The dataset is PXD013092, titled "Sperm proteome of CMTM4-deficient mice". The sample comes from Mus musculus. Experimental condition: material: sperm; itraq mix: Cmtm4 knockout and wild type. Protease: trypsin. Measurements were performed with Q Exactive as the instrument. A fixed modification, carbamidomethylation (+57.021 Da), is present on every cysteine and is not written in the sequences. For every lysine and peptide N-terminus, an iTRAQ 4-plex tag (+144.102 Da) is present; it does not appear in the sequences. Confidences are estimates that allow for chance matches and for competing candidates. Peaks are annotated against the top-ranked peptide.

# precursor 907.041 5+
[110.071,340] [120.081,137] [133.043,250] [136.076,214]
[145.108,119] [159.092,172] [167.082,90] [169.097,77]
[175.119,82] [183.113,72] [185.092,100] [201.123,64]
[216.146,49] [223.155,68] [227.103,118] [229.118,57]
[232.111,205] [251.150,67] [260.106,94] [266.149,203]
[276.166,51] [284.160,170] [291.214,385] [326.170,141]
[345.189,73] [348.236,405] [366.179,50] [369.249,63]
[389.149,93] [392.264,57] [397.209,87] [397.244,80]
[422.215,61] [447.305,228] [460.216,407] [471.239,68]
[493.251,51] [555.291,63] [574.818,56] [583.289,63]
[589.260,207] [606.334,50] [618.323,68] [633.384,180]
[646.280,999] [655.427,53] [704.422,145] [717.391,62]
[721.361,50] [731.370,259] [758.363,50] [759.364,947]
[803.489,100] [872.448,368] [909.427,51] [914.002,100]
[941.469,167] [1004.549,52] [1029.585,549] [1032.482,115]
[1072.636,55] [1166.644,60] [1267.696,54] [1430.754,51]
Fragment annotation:
y(1) +K	291.214
y(2) +G	348.236
y(3) +V	447.305
y(4) +W	633.384
y(5) +A	704.422
y(6) +V	803.489
y(8) +PE	1029.585
y(9) +H	1166.644
y(10) +T	1267.696
y(11) +Y	1430.754
y(15)^2	914.002
b(1) +A	216.146
b(2) +E	345.189
b(3) +D	460.216
b(4) +E	589.260
b(5) +G	646.280
b(6) +I	759.364
b(7) +I	872.448
b(8) +C	1032.482
y(9)-H2O^2	574.818
a(6)	731.370
PS-H2O internal	167.082
PS internal	185.092
VE-CO internal	201.123
HI-CO internal	223.155
PE internal	227.103
VE internal	229.118
CV-CO internal	232.111
HI internal	251.150
CV internal	260.106
VPS-H2O internal	266.149
VPS internal	284.160
PEV internal	326.170
HID internal	366.179
CVE internal	389.149
PEVA internal	397.209
PSVI internal	397.244
PEVAW internal	583.289
imm(H)	110.071
imm(C(cam))	133.043
imm(Y)	136.076
imm(W)	159.092
intact tag	145.108
Proposed sequence: AEDEGIICVEGMAGGAVHIDYNCVPSVIYTHPEVAWVGK
Certainty: 99%
Modified residues: only the fixed ones
Elemental formula: C195[13C]6H308N50[15N]2O61S3
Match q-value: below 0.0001
Source protein: Dihydrolipoyl dehydrogenase, mitochondrial (Dld, O08749)
Species: Mus musculus
Neutral mass: 4530.169 Da